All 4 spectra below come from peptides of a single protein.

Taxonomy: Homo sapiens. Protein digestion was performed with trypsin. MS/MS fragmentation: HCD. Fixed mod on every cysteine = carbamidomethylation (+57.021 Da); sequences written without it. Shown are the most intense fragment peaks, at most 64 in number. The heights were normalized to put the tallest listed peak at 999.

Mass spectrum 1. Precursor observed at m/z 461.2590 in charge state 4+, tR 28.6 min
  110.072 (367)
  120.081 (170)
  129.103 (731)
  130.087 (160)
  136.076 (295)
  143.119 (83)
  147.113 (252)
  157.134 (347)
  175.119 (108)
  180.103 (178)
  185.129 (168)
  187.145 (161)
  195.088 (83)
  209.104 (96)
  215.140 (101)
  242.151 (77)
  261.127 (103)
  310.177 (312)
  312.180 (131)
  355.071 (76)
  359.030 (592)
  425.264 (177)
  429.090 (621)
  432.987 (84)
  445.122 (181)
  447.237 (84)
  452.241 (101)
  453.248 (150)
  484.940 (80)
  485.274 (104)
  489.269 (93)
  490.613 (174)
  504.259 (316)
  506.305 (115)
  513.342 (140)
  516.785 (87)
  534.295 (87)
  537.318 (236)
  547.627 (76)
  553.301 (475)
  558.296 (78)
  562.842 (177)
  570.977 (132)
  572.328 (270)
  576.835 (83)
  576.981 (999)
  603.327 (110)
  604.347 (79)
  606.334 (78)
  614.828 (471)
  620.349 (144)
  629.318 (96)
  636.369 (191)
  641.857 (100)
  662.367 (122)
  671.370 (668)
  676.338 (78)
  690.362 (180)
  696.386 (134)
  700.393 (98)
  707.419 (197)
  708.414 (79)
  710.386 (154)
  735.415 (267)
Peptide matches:
1) LAGMKISRPPTSVGHYK	99%
Annotation:
  110.072 (367) imm(H)
  120.081 (170) ?
  129.103 (731) y1-H2O
  130.087 (160) y1-NH3
  136.076 (295) imm(Y)
  143.119 (83) ?
  147.113 (252) y1
  157.134 (347) a2
  175.119 (108) ?
  180.103 (178) ?
  185.129 (168) b2
  187.145 (161) ?
  195.088 (83) int GH
  209.104 (96) ?
  215.140 (101) ?
  242.151 (77) b3
  261.127 (103) ?
  310.177 (312) y2
  312.180 (131) ?
  355.071 (76) ?
  359.030 (592) ?
  425.264 (177) ?
  429.090 (621) ?
  432.987 (84) y16++++
  445.122 (181) ?
  447.237 (84) y3
  452.241 (101) ?
  453.248 (150) ?
  484.940 (80) ?
  485.274 (104) ?
  489.269 (93) ?
  490.613 (174) y13+++
  504.259 (316) y4
  506.305 (115) ?
  513.342 (140) ?
  516.785 (87) ?
  534.295 (87) y14+++
  537.318 (236) ?
  547.627 (76) ?
  553.301 (475) y15+++
  558.296 (78) ?
  562.842 (177) ?
  570.977 (132) ?
  572.328 (270) ?
  576.835 (83) b11++
  576.981 (999) y16+++
  603.327 (110) y5
  604.347 (79) ?
  606.334 (78) ?
  614.828 (471) y11++
  620.349 (144) b12++
  629.318 (96) ?
  636.369 (191) ?
  641.857 (100) ?
  662.367 (122) y12-H2O++
  671.370 (668) y12++
  676.338 (78) ?
  690.362 (180) y6
  696.386 (134) ?
  700.393 (98) ?
  707.419 (197) ?
  708.414 (79) ?
  710.386 (154) ?
  735.415 (267) y13++

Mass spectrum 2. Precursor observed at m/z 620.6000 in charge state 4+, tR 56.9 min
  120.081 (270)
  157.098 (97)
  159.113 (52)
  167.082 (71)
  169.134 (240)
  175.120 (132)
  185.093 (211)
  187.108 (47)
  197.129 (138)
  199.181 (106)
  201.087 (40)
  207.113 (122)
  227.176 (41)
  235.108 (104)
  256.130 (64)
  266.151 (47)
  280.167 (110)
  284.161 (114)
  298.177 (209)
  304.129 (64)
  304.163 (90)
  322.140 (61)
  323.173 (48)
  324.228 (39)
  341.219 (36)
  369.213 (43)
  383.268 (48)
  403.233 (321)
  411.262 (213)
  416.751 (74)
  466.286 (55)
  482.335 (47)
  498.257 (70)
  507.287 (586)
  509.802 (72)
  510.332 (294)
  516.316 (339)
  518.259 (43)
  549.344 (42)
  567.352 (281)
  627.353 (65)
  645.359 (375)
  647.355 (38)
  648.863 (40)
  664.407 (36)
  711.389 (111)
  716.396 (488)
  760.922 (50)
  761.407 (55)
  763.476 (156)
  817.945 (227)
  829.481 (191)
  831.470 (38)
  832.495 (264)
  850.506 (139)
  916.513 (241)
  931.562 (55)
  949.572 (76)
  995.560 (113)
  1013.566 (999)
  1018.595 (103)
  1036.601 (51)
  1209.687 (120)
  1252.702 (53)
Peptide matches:
1) SPLLVGPVSVSFSPVPSLAEIVER	99%
Annotation:
  120.081 (270) imm(F)
  157.098 (97) a2
  159.113 (52) int VS-CO
  167.082 (71) b2-H2O
  169.134 (240) int PV-CO
  175.120 (132) y1
  185.093 (211) b2
  187.108 (47) int VS
  197.129 (138) int PV
  199.181 (106) int LL-CO
  201.087 (40) int AE
  207.113 (122) int SF-CO
  227.176 (41) int LL
  235.108 (104) int SF
  256.130 (64) ?
  266.151 (47) int PVS-H2O
  280.167 (110) b3-H2O
  284.161 (114) int PVS
  298.177 (209) b3
  304.129 (64) int SFS-H2O
  304.163 (90) y2
  322.140 (61) int SFS
  323.173 (48) ?
  324.228 (39) int PLL
  341.219 (36) ?
  369.213 (43) int PSLA
  383.268 (48) a4
  403.233 (321) y3
  411.262 (213) b4
  416.751 (74) ?
  466.286 (55) ?
  482.335 (47) a5
  498.257 (70) int PSLAE
  507.287 (586) y9++
  509.802 (72) ?
  510.332 (294) b5
  516.316 (339) y4
  518.259 (43) ?
  549.344 (42) b6-H2O
  567.352 (281) b6
  627.353 (65) y5-H2O
  645.359 (375) y5
  647.355 (38) ?
  648.863 (40) y12++
  664.407 (36) b7
  711.389 (111) ?
  716.396 (488) y6
  760.922 (50) ?
  761.407 (55) ?
  763.476 (156) b8
  817.945 (227) ?
  829.481 (191) y7
  831.470 (38) ?
  832.495 (264) b9-H2O
  850.506 (139) b9
  916.513 (241) y8
  931.562 (55) b10-H2O
  949.572 (76) b10
  995.560 (113) y9-H2O
  1013.566 (999) y9
  1018.595 (103) b11-H2O
  1036.601 (51) b11
  1209.687 (120) y11
  1252.702 (53) b13-H2O

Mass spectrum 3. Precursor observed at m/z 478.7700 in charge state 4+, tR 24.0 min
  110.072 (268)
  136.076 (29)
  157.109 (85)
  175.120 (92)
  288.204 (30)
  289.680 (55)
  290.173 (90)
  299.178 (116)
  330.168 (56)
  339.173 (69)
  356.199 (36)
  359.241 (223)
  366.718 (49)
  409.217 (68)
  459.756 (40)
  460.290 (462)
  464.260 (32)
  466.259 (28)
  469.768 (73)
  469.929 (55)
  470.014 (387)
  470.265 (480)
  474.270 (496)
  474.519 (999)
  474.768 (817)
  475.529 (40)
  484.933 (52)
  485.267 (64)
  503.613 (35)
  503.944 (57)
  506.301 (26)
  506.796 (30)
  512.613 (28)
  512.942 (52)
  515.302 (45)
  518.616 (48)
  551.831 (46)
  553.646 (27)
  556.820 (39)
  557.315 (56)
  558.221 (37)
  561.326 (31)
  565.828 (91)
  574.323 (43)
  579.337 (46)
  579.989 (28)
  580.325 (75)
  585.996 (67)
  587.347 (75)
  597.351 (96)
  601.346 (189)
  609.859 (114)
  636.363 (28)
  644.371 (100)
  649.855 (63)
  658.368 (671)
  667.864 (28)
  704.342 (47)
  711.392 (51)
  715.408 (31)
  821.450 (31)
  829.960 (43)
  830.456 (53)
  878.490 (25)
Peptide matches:
1) RPPARPGPLSTANHTALR	99%
Annotation:
  110.072 (268) imm(H)
  136.076 (29) ?
  157.109 (85) y1-H2O
  175.120 (92) y1
  288.204 (30) y2
  289.680 (55) b5++
  290.173 (90) y5-H2O++
  299.178 (116) y5++
  330.168 (56) ?
  339.173 (69) ?
  356.199 (36) y6++
  359.241 (223) y3
  366.718 (49) b7++
  409.217 (68) ?
  459.756 (40) ?
  460.290 (462) y4
  464.260 (32) ?
  466.259 (28) ?
  469.768 (73) ?
  469.929 (55) ?
  470.014 (387) ?
  470.265 (480) int PLSTA
  474.270 (496) p-H2O++++
  474.519 (999) p-NH3++++
  474.768 (817) p-NH3++++ 13C
  475.529 (40) ?
  484.933 (52) b14+++
  485.267 (64) b14+++ 13C
  503.613 (35) ?
  503.944 (57) ?
  506.301 (26) b10-H2O++
  506.796 (30) ?
  512.613 (28) ?
  512.942 (52) ?
  515.302 (45) b10++
  518.616 (48) b15+++
  551.831 (46) ?
  553.646 (27) y16+++
  556.820 (39) b11-H2O++
  557.315 (56) b11-NH3++
  558.221 (37) ?
  561.326 (31) b5-NH3
  565.828 (91) b11++
  574.323 (43) ?
  579.337 (46) y5-H2O
  579.989 (28) b17+++
  580.325 (75) y5-NH3
  585.996 (67) y17+++
  587.347 (75) ?
  597.351 (96) y5
  601.346 (189) b12++
  609.859 (114) ?
  636.363 (28) ?
  644.371 (100) ?
  649.855 (63) b13-NH3++
  658.368 (671) b13++
  667.864 (28) y13++
  704.342 (47) ?
  711.392 (51) y6
  715.408 (31) b7-NH3
  821.450 (31) y16-NH3++
  829.960 (43) y16++
  830.456 (53) y16++ 13C
  878.490 (25) y17++

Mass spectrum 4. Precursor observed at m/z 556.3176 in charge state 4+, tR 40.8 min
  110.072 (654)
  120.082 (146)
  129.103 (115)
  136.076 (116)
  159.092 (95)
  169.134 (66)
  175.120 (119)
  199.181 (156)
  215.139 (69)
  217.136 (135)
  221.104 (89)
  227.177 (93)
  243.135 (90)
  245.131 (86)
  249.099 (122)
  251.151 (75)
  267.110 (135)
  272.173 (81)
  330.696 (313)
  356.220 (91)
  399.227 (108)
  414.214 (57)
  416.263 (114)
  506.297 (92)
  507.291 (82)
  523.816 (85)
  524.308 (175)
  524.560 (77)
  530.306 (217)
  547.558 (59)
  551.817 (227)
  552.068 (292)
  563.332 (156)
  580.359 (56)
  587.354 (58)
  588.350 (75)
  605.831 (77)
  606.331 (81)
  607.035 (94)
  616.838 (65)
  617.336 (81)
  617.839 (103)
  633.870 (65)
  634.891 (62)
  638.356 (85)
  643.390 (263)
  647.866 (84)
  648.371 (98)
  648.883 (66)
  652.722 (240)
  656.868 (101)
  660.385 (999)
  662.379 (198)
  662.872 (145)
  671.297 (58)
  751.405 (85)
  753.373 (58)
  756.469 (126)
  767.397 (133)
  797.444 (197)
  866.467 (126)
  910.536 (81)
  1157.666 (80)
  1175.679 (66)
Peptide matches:
1) EHHLRLLLYHLHPFLQR	99%
Annotation:
  110.072 (654) imm(H)
  120.082 (146) imm(F)
  129.103 (115) ?
  136.076 (116) imm(Y)
  159.092 (95) ?
  169.134 (66) ?
  175.120 (119) y1
  199.181 (156) int LL-CO
  215.139 (69) ?
  217.136 (135) int PF-CO
  221.104 (89) ?
  227.177 (93) int LL
  243.135 (90) ?
  245.131 (86) int PF
  249.099 (122) b2-H2O
  251.151 (75) int HL
  267.110 (135) b2
  272.173 (81) ?
  330.696 (313) y5++
  356.220 (91) ?
  399.227 (108) y6++
  414.214 (57) int LYH
  416.263 (114) y3
  506.297 (92) ?
  507.291 (82) ?
  523.816 (85) ?
  524.308 (175) ?
  524.560 (77) ?
  530.306 (217) ?
  547.558 (59) ?
  551.817 (227) p-H2O++++
  552.068 (292) p-NH3++++
  563.332 (156) y4
  580.359 (56) ?
  587.354 (58) ?
  588.350 (75) ?
  605.831 (77) y9++
  606.331 (81) y9++ 13C
  607.035 (94) y14+++
  616.838 (65) ?
  617.336 (81) ?
  617.839 (103) ?
  633.870 (65) ?
  634.891 (62) ?
  638.356 (85) ?
  643.390 (263) ?
  647.866 (84) b10-H2O++
  648.371 (98) b10-H2O++ 13C
  648.883 (66) ?
  652.722 (240) y15+++
  656.868 (101) b10++
  660.385 (999) y5
  662.379 (198) ?
  662.872 (145) ?
  671.297 (58) ?
  751.405 (85) ?
  753.373 (58) ?
  756.469 (126) ?
  767.397 (133) ?
  797.444 (197) y6
  866.467 (126) ?
  910.536 (81) y7
  1157.666 (80) b9-H2O
  1175.679 (66) b9
Probable second peptide in the scan: NVQAEEMVEFSSGLK/3 at m/z 556.60, with y6 638.356, b6 671.297, y7 767.397, y8 866.467

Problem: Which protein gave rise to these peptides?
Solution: Beta-1,4-galactosyltransferase 3 (B4GALT3, O60512).

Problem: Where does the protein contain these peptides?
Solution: SPLLVGPVSVSFSPVPSLAEIVER (81-104), EHHLRLLLYHLHPFLQR (135-151), LAGMKISRPPTSVGHYK (271-287), RPPARPGPLSTANHTALR (373-390).

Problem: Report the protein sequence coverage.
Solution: Sequence coverage is 19% (76 of 393 residues).